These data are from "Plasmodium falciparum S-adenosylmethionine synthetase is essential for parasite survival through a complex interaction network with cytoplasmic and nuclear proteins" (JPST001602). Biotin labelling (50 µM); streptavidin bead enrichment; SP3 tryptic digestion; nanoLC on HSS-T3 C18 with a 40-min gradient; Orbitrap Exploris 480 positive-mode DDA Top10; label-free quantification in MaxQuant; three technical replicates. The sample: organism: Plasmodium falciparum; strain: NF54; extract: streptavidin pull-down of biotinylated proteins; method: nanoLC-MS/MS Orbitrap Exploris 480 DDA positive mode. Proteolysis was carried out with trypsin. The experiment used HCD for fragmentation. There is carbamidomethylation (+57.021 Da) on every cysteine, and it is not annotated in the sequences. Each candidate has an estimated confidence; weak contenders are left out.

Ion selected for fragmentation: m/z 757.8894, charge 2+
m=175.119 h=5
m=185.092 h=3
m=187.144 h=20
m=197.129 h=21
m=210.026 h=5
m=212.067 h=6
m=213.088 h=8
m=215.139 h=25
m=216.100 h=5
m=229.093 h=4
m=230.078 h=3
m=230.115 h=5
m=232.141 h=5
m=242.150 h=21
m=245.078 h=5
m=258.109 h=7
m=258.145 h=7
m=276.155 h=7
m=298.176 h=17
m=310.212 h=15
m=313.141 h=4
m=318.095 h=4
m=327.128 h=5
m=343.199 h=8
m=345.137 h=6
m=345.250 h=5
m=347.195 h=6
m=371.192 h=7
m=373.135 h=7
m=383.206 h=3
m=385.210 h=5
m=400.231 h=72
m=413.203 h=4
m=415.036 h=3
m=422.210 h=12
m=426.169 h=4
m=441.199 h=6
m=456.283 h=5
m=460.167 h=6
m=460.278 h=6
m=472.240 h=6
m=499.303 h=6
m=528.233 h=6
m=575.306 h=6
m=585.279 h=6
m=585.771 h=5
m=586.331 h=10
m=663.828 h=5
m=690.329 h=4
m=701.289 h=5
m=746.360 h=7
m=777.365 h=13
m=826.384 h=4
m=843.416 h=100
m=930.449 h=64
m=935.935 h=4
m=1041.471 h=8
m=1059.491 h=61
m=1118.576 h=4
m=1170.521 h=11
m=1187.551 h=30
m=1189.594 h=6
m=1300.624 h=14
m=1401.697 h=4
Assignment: ITLQESPCSVPAGR - almost certain, 99%
Formula: C63H107N19O22S; Theoretical neutral mass: 1513.7559 Da; Precursor error: +5.5 ppm; Intensity explained: 75%; Bonds covered: 11 of 13; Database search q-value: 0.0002; Residues the ladder does not order: I1-T2, P11-A12
Fragment assignments:
m=175.119 h=5 [y1]
m=185.092 h=3 [int. SP]
m=187.144 h=20 [a2]
m=197.129 h=21 [b2-H2O]
m=210.026 h=5 [n/a]
m=212.067 h=6 [n/a]
m=213.088 h=8 [n/a]
m=215.139 h=25 [b2]
m=216.100 h=5 [n/a]
m=229.093 h=4 [n/a]
m=230.078 h=3 [n/a]
m=230.115 h=5 [int. QE-CO]
m=232.141 h=5 [y2]
m=242.150 h=21 [int. LQ]
m=245.078 h=5 [n/a]
m=258.109 h=7 [int. QE]
m=258.145 h=7 [n/a]
m=276.155 h=7 [n/a]
m=298.176 h=17 [n/a]
m=310.212 h=15 [b3-H2O]
m=313.141 h=4 [n/a]
m=318.095 h=4 [n/a]
m=327.128 h=5 [n/a]
m=343.199 h=8 [int. TLQ]
m=345.137 h=6 [n/a]
m=345.250 h=5 [n/a]
m=347.195 h=6 [n/a]
m=371.192 h=7 [int. LQE]
m=373.135 h=7 [n/a]
m=383.206 h=3 [y4-NH3]
m=385.210 h=5 [n/a]
m=400.231 h=72 [y4]
m=413.203 h=4 [y8-H2O++]
m=415.036 h=3 [n/a]
m=422.210 h=12 [y8++]
m=426.169 h=4 [n/a]
m=441.199 h=6 [n/a]
m=456.283 h=5 [b4]
m=460.167 h=6 [n/a]
m=460.278 h=6 [n/a]
m=472.240 h=6 [int. TLQE]
m=499.303 h=6 [y5]
m=528.233 h=6 [n/a]
m=575.306 h=6 [n/a]
m=585.279 h=6 [y11-H2O++]
m=585.771 h=5 [y11-NH3++]
m=586.331 h=10 [y6]
m=663.828 h=5 [n/a]
m=690.329 h=4 [n/a]
m=701.289 h=5 [n/a]
m=746.360 h=7 [y7]
m=777.365 h=13 [n/a]
m=826.384 h=4 [y8-NH3]
m=843.416 h=100 [y8]
m=930.449 h=64 [y9]
m=935.935 h=4 [n/a]
m=1041.471 h=8 [y10-H2O]
m=1059.491 h=61 [y10]
m=1118.576 h=4 [n/a]
m=1170.521 h=11 [y11-NH3]
m=1187.551 h=30 [y11]
m=1189.594 h=6 [n/a]
m=1300.624 h=14 [y12]
m=1401.697 h=4 [n/a]